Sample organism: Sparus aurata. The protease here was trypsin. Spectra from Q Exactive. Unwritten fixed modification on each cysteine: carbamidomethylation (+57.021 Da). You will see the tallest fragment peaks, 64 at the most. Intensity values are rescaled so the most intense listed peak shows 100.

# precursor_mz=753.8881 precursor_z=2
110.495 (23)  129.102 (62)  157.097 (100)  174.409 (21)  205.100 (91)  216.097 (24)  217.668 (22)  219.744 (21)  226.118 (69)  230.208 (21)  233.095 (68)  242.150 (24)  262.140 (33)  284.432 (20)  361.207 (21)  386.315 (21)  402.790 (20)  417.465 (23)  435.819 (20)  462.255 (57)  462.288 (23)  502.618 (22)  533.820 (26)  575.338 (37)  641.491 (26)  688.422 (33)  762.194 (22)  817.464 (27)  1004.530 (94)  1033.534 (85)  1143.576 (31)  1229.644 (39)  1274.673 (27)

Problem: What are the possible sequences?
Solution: TMLQSEELLTVDK (confident, 99%)

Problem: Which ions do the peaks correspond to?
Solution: {"129.102": "y1-H2O", "205.100": "a2", "216.097": "internal QS", "233.095": "b2", "242.150": "internal LQ", "262.140": "y2", "361.207": "y3", "462.255": "y4", "575.338": "y5", "688.422": "y6", "817.464": "y7", "1033.534": "y9", "1143.576": "y10-H2O", "1274.673": "y11"}

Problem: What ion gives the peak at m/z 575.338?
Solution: Ion y5 is the peak at m/z 575.338: the last 5 residues (LTVDK), charge 1+.

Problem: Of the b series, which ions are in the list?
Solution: b2.

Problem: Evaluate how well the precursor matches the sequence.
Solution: -2.0 ppm, based on a calculated m/z of 753.8896.

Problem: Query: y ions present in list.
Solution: y2, y3, y4, y5, y6, y7, y9 and y11.